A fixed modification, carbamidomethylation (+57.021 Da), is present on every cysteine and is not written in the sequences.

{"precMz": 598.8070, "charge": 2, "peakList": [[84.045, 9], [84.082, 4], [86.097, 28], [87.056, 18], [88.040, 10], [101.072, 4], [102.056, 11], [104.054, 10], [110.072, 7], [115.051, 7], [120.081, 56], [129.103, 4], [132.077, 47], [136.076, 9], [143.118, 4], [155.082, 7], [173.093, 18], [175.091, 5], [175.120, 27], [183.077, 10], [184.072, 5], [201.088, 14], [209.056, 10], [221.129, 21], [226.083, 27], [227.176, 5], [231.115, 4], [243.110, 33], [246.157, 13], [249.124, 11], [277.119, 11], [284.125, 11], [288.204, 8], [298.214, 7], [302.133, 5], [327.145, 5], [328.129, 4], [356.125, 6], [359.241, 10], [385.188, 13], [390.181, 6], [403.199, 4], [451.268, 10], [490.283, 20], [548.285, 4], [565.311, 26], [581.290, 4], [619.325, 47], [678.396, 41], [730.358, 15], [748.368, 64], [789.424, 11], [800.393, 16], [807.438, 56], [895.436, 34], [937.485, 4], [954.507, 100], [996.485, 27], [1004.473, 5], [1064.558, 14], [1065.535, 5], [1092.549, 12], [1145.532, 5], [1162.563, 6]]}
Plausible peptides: {"NQFELNYLR": 0.99}
PTMs: none
Formula: C54H81N15O16
Monoisotopic mass: 1195.5986 Da
Error: +0.7 ppm
Intensity explained: 50%
Bond coverage: 7 of 8
Precursor neutral mass: 1195.599 Da
Matched peaks: 84.045 (imm. E-H2O); 86.097 (imm. L/I); 87.056 (a1); 101.072 (imm. Q); 102.056 (imm. E); 120.081 (imm. F); 136.076 (imm. Y); 175.120 (y1); 226.083 (b2-NH3); 243.110 (b2); 249.124 (int FE-CO); 277.119 (int FE); 288.204 (y2); 390.181 (b3); 451.268 (y3); 548.285 (y4-NH3); 565.311 (y4); 678.396 (y5); 789.424 (y6-H2O); 807.438 (y6); 937.485 (y7-NH3); 954.507 (y7); 1064.558 (y8-H2O); 1065.535 (y8-NH3)

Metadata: Sample: Enterobacter cloacae. Recorded for this sample: strain: ATCC 23355; material: cell lysate; extract: streptavidin enrichment of click-labelled proteins. The peptides result from digestion with trypsin. The instrument in this experiment was Q Exactive Plus. Peaks come from MaxQuant's processed lists, in which most multiply charged fragments are given as 1+.